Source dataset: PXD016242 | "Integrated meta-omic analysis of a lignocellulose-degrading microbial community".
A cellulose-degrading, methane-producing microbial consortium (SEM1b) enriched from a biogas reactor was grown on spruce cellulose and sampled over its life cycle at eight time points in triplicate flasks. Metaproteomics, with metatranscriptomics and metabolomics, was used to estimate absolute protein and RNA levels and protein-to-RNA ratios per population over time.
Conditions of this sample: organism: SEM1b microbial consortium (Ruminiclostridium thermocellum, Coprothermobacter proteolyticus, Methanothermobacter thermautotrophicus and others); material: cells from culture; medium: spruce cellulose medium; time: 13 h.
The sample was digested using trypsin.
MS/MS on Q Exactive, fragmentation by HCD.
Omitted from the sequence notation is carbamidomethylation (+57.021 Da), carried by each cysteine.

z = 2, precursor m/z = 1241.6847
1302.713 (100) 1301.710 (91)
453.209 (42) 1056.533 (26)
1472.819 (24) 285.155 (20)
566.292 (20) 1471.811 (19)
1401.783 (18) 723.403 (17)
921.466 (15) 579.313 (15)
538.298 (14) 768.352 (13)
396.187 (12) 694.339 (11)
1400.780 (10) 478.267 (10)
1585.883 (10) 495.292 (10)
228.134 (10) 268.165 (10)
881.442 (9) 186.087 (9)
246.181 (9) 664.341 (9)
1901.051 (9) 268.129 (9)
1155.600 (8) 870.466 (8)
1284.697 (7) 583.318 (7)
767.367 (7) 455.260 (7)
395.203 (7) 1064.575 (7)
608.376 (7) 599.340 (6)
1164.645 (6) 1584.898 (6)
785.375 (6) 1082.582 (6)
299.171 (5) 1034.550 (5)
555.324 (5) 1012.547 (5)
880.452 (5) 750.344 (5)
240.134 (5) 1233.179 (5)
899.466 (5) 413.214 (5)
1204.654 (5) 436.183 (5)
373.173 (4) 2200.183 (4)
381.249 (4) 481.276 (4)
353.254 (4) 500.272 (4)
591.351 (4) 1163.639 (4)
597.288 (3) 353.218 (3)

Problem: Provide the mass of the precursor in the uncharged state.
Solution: Take the m/z, subtract 1.00728, multiply what remains by 2, and you get 2481.355 Da.

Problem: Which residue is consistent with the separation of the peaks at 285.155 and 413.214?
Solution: The residue mass of glutamine (Q) is 128.059, which matches the gap of 128.059.

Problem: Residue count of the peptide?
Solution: Length: 24 residues.

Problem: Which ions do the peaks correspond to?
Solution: y12+i = 1302.713, y12 = 1301.710, b5-NH3 = 453.209, y14+i = 1472.819, b3 = 285.155, b6-NH3 = 566.292, y14 = 1471.811, y8 = 921.466, y5 = 579.313, b8-NH3 = 768.352, b4-NH3 = 396.187, y6 = 694.339, y13 = 1400.780, internal PGLIN = 495.292, internal VQ = 228.134, internal AVP = 268.165, b9-NH3 = 881.442, b2 = 186.087, y2 = 246.181, b3-NH3 = 268.129, b6 = 583.318, b8-H2O = 767.367, b4-H2O = 395.203, b11-H2O = 1064.575, internal PGLINL = 608.376, y15 = 1584.898, b8 = 785.375, b11 = 1082.582, internal QGI = 299.171, y9 = 1034.550, a6 = 555.324, b9-H2O = 880.452, b4 = 413.214, y11 = 1204.654, internal GISD = 373.173, internal IAVP = 381.249, b12-H2O = 1163.639

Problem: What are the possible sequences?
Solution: QGVQGISDLIAVPGLINLDFADVK, probability 0.99

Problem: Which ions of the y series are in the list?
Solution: y2, y5, y6, y8, y9, y11, y12, y13, y14 and y15.

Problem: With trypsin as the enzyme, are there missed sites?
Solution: None present.

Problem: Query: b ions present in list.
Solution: b2, b3, b4, b6, b8 and b11.